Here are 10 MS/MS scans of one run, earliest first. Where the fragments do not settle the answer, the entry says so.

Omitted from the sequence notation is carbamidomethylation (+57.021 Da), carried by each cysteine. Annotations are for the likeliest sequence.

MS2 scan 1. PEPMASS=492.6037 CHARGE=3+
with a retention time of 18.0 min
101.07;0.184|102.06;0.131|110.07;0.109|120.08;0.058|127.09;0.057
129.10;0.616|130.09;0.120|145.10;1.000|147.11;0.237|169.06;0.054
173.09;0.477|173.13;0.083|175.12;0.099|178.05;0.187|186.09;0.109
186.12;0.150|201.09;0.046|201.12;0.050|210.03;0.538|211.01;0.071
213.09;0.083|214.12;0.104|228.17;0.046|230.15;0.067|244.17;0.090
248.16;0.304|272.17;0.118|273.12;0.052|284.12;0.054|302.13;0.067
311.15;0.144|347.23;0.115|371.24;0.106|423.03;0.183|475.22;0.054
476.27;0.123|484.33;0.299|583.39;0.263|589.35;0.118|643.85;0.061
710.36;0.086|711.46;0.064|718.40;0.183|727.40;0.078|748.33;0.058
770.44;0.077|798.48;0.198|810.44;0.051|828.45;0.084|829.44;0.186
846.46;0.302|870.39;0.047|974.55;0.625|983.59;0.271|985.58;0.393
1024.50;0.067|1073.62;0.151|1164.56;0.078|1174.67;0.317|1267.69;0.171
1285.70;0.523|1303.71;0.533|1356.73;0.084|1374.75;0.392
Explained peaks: no assignments
Ranked matches: none found

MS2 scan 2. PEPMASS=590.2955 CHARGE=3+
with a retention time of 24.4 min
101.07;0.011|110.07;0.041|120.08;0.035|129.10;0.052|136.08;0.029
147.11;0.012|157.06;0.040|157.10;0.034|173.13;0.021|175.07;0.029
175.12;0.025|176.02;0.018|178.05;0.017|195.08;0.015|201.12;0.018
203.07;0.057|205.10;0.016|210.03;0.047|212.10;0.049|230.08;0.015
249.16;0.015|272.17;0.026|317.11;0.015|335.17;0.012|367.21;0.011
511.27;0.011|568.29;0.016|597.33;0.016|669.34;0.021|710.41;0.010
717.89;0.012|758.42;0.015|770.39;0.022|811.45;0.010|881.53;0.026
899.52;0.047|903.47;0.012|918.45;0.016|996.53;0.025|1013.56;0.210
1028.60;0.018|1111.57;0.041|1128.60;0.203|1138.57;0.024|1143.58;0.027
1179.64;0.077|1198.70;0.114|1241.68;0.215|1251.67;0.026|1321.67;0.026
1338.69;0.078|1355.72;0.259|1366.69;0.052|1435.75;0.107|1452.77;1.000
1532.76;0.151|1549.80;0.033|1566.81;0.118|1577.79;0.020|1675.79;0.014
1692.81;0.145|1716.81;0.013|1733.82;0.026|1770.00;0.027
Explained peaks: y1 +R at 175.12 | y2 +P at 272.17 | y7 at 899.52 | y8 +N at 1013.56 | y9 +D at 1128.60 | y10 +I at 1241.68 | y11 +N at 1355.72 | y12 +P at 1452.77 | y13 +N at 1566.81 | b2 +SD at 203.07 | b3 +N at 317.11 | y4-17 at 597.33 | y5-17 at 710.41 | y6-17 at 811.45 | y8-17 at 996.53 | y9-17 at 1111.57 | y11-17 at 1338.69 | y12-17 at 1435.75 | y12-18(2+) at 717.89 | y13-17 at 1549.80 | a2 at 175.07 | int. NP at 212.10 | int. DN at 230.08
Ranked matches:
#1 SDNPNIDNATLWRPR: almost certain

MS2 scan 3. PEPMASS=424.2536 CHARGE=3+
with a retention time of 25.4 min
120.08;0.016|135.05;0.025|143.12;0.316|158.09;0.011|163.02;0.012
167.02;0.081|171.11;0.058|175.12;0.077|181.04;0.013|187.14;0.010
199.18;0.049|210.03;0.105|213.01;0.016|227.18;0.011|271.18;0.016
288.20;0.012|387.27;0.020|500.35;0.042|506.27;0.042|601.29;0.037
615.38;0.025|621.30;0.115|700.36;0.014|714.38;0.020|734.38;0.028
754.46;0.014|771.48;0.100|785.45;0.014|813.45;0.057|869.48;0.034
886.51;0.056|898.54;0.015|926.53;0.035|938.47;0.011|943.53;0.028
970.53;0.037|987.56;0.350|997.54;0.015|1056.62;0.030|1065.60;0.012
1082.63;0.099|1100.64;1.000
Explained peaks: y1 +R at 175.12 | y2 +I at 288.20 | y3 +V at 387.27 | y4 +I at 500.35 | y5 +D at 615.38 | y6 +R at 771.48 | y7 +D at 886.51 | y8 +T at 987.56 | y9 +L at 1100.64 | b2 +GI at 171.11 | y1-17 at 158.09 | y2-17 at 271.18 | y6-17 at 754.46 | y7-17 at 869.48 | y8-17 at 970.53 | y9-18 at 1082.63 | a2 at 143.12 | int. IL-28 at 199.18 | int. IL at 227.18
Ranked matches:
#1 GILTDRDIVIR: almost certain

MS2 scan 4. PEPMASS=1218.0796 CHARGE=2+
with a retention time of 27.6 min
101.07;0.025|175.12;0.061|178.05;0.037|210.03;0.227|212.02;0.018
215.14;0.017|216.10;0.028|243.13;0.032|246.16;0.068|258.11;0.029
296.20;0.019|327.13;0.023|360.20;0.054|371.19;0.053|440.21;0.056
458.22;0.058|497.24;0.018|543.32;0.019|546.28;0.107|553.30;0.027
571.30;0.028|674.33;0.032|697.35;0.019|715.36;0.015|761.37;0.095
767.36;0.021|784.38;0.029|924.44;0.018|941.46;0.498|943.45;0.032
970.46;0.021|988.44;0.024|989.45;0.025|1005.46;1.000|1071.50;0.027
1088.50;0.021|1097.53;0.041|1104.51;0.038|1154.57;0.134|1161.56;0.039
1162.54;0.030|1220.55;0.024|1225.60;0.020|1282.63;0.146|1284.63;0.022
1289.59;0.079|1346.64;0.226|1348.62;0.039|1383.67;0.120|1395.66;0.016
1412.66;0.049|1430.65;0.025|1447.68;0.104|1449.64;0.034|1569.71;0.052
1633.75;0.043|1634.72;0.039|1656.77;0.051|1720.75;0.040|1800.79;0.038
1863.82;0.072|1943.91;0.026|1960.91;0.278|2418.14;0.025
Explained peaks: y1 +R at 175.12 | y2 +A at 246.16 | y3 +N at 360.20 | y4 +W at 546.28 | y5 +Q at 674.33 | y6 +S at 761.37 | y8 +PM[Oxidation] at 1005.46 | y9 +V at 1104.51 | y10 +G at 1161.56 | y12 +AG at 1289.59 | y13 +G at 1346.64 | b2 +IE at 243.13 | b3 +Q at 371.19 | b4 +S at 458.22 | b5 +L at 571.30 | b7 +GS at 715.36 | y8-64 at 941.46 | y8-17 at 988.44 | y11-64 at 1154.57 | y13-64 at 1282.63 | b4-18 at 440.21 | b5-18 at 553.30 | b7-18 at 697.35 | a2 at 215.14 | a5 at 543.32 | int. QS at 216.10 | int. EQ at 258.11 | immonium Q at 101.07
Ranked matches:
#1 IEQSLGSAWNGAGGVPM[Oxidation]SQWNAR as its M+3 isotope: highly likely

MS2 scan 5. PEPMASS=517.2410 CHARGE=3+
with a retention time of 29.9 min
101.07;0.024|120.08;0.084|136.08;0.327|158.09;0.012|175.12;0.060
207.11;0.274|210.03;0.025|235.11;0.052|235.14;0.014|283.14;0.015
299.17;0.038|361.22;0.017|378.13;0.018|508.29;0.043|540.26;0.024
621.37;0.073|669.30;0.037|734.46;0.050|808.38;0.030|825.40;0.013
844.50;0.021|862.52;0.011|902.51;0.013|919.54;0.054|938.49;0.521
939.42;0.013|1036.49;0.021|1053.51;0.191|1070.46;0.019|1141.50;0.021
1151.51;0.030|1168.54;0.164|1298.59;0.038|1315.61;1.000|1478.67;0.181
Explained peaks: no assignments
Ranked matches: no confident match

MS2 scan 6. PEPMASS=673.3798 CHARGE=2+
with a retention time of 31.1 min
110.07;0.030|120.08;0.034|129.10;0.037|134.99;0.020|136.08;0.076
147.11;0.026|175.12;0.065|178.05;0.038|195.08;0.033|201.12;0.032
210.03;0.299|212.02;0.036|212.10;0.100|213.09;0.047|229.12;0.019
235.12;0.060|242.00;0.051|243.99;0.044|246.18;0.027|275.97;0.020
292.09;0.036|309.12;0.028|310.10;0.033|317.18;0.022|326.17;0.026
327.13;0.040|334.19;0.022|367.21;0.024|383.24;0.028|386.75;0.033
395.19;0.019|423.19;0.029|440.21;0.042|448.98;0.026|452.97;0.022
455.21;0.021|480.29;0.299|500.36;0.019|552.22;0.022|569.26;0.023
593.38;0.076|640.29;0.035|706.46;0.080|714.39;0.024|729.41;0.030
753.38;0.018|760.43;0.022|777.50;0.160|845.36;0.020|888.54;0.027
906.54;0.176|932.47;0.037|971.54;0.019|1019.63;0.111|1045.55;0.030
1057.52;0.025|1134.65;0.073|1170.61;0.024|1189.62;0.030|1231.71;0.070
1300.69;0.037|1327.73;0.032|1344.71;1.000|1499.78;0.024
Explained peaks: y1 +K at 147.11 | y2 +V at 246.18 | y3 +H at 383.24 | y4 +P at 480.29 | y5 +L at 593.38 | y6 +L at 706.46 | y7 +A at 777.50 | y8 +E at 906.54 | y9 +L at 1019.63 | y10 +D at 1134.65 | y11 +P at 1231.71 | b2 +NP at 212.10 | b3 +D at 327.13 | b4 +L at 440.21 | b5 +E at 569.26 | b6 +A at 640.29 | b7 +L at 753.38 | y1-18 at 129.10 | y8-18 at 888.54 | b2-17 at 195.08 | b3-18 at 309.12 | b3-17 at 310.10 | b4-17 at 423.19 | int. PDL at 326.17 | int. PHV at 334.19 | int. PDLE at 455.21 | immonium H at 110.07
Ranked matches:
#1 NPDLEALLPHVK: more likely than not

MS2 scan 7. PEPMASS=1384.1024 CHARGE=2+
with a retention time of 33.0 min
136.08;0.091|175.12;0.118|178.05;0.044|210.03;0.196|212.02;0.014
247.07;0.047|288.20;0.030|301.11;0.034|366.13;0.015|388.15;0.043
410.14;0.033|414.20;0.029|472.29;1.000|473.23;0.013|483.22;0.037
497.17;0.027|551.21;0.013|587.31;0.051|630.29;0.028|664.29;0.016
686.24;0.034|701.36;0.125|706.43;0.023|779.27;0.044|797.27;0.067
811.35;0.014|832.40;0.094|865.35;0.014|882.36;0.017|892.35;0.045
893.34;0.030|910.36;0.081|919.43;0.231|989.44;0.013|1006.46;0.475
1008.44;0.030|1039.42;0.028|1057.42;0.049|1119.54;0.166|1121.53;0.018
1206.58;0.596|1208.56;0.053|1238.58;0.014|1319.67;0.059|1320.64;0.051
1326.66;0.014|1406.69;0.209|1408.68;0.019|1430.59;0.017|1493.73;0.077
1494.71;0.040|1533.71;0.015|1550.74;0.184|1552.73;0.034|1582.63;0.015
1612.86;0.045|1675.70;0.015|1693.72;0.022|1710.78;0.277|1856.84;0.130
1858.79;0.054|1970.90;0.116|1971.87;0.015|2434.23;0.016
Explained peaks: y1 +R at 175.12 | y2 +L at 288.20 | y4 +PS at 472.29 | y5 +D at 587.31 | y6 +N at 701.36 | y7 +M at 832.40 | y8 +S at 919.43 | y9 +S at 1006.46 | y10 +L at 1119.54 | y11 +S at 1206.58 | y12 +I at 1319.67 | y13 +S at 1406.69 | y14 +S at 1493.73 | y15 +G at 1550.74 | y16 +C at 1710.78 | y18 +LF at 1970.90 | b2 +MD at 247.07 | b3 +Y at 410.14 | b4 +S at 497.17 | b7 +N[Deamidated]GQ at 797.27 | b8 +L at 910.36 | b9 +F at 1057.42 | y9-17 at 989.44 | y15-17 at 1533.71 | b7-18 at 779.27 | b8-18 at 892.35 | b8-17 at 893.34 | b9-18 at 1039.42 | a8 at 882.36 | int. N[Deamidated]GQ at 301.11 | int. DYS at 366.13 | int. SN[Deamidated]GQ at 388.15 | int. N[Deamidated]GQL at 414.20 | immonium Y at 136.08
Ranked matches:
#1 MDYSN[Deamidated]GQLFCGSSISLSSMNDPSLR: highly likely

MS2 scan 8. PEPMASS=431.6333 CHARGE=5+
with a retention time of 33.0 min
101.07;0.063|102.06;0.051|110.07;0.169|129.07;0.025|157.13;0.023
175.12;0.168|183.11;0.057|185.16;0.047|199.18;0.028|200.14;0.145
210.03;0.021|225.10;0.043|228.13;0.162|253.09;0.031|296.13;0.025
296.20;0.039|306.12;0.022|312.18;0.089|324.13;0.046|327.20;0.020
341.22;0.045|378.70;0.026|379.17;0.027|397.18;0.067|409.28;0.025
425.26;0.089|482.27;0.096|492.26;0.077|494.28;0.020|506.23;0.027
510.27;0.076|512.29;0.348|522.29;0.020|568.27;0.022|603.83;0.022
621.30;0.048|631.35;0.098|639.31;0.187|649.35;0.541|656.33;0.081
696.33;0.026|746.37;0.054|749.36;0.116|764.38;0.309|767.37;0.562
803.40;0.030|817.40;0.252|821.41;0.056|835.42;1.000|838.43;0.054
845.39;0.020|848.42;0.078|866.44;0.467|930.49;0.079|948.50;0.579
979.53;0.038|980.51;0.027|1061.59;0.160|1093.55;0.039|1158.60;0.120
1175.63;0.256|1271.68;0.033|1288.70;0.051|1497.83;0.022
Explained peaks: y1 +R at 175.12 | y2 +H at 312.18 | y3 +I at 425.26 | y4 +S at 512.29 | y5 +H at 649.35 | y6 +D at 764.38 | y7 +A at 835.42 | y8 +L at 948.50 | y9 +L at 1061.59 | y10 +N at 1175.63 | y11 +I at 1288.70 | b5 at 568.27 | b6 +A at 639.31 | b7 +Q at 767.37 | b8 +V at 866.44 | b11(2+) +INL at 603.83 | y4-18 at 494.28 | y5-18 at 631.35 | y6-18 at 746.37 | y7-18 at 817.40 | y8-18 at 930.49 | y9-18(2+) at 522.29 | y10-17 at 1158.60 | y11-17 at 1271.68 | y13-18 at 1497.83 | b6-18 at 621.30 | b7-18 at 749.36 | b8-18 at 848.42 | a1 at 102.06 | int. QV-28 at 200.14 | int. SH at 225.10 | int. QV at 228.13 | int. DH at 253.09 | int. ADH at 324.13 | int. VIN at 327.20 | int. QVI at 341.22 | immonium Q at 101.07 | immonium H at 110.07
Ranked matches:
#1 ESHTLAQVINLLADHSIHR: more likely than not

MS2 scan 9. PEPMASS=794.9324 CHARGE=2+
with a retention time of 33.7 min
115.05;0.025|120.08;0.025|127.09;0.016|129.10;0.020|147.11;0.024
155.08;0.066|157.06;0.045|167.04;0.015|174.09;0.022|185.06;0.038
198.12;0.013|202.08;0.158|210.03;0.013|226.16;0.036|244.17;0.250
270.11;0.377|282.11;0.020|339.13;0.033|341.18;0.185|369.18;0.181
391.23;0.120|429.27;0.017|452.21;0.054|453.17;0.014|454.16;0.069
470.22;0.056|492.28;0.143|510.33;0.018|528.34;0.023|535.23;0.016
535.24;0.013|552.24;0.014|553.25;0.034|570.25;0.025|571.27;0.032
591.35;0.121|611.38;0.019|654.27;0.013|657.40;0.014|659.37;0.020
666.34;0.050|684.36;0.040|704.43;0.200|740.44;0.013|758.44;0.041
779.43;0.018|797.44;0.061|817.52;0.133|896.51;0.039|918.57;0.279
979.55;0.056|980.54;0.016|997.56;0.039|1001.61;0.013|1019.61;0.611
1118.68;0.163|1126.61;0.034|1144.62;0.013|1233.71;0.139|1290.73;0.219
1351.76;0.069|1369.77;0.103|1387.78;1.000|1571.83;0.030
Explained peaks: y1 +K at 147.11 | y2 +P at 244.17 | y3 +F at 391.23 | y4 +T at 492.28 | y5 +V at 591.35 | y6 +L at 704.43 | y7 +I at 817.52 | y8 +T at 918.57 | y9 +T at 1019.61 | y10 +V at 1118.68 | y11 +D at 1233.71 | y12 +G at 1290.73 | y13 +P at 1387.78 | b2 +SN at 202.08 | b6 at 570.25 | y1-18 at 129.10 | y2-18 at 226.16 | y9-18 at 1001.61 | y13-18 at 1369.77 | b2-17 at 185.06 | b3-17 at 282.11 | b4-17 at 339.13 | b5-17 at 454.16 | b6-18 at 552.24 | b7-17 at 654.27 | a2 at 174.09 | int. PG-28 at 127.09 | int. PG at 155.08 | int. PGD at 270.11 | int. PGDV at 369.18 | int. TTIL at 429.27 | int. PGDVT at 470.22 | int. PGDVTT at 571.27 | immonium F at 120.08
Ranked matches:
#1 SNPGDVTTILVTFPK: more likely than not

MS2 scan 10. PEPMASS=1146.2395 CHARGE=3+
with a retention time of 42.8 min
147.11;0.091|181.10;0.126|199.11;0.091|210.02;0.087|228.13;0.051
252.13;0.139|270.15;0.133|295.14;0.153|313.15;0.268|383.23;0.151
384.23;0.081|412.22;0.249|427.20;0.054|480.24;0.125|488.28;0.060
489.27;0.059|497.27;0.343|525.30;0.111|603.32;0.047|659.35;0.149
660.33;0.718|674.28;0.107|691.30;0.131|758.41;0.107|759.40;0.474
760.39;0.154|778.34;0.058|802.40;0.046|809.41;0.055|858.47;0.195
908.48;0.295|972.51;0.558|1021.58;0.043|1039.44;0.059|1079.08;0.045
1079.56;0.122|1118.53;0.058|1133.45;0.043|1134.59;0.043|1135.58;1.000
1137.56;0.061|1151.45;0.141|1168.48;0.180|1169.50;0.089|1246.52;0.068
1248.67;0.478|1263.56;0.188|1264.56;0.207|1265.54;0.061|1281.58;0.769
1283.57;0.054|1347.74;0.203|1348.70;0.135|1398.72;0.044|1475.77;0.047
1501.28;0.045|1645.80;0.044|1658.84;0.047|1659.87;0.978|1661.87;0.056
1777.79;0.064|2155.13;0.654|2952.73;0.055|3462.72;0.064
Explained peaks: y1 +K at 147.11 | y4 +NNI at 488.28 | y5 +N[Deamidated] at 603.32 | y6 +G at 660.33 | y7 +V at 759.40 | y8 +V at 858.47 | y9 +N at 972.51 | y10 +Y at 1135.58 | y11 +I at 1248.67 | y12 +V at 1347.74 | y13 +Q at 1475.77 | y15 +PS at 1659.87 | b7 at 691.30 | b8 +S at 778.34 | b10 +NF at 1039.44 | b11 +E at 1168.48 | b12 +I at 1281.58 | y10-17 at 1118.53 | b7-17 at 674.28 | b11-17 at 1151.45 | b12-18 at 1263.56 | b12-17 at 1264.56 | b16-18 at 1645.80 | int. PT-18 at 181.10 | int. PT at 199.11 | int. IN at 228.13 | int. PTA-18 at 252.13 | int. PTA at 270.15 | int. PSQ-18 at 295.14 | int. PSQ at 313.15 | int. IPTA at 383.23 | int. LNPS at 412.22 | int. NPSQ at 427.20 | int. PTALN at 497.27 | int. PSQVI at 525.30
Ranked matches:
#1 GSGDINFSNFEIPTALNPSQVIYNVVGN[Deamidated]NNIK: about even
#2 GSGDINFSNFEIPTALNPSQVIYNVVGNN[Deamidated]NIK: less likely
#3 GSGDINFSNFEIPTALNPSQVIYNVVGNNN[Deamidated]IK: less likely
The doubt is over which residue is modified.

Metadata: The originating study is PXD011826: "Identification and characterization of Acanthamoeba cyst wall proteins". Sampled organism(s): Acanthamoeba castellanii str. Neff. Digestion was done with trypsin.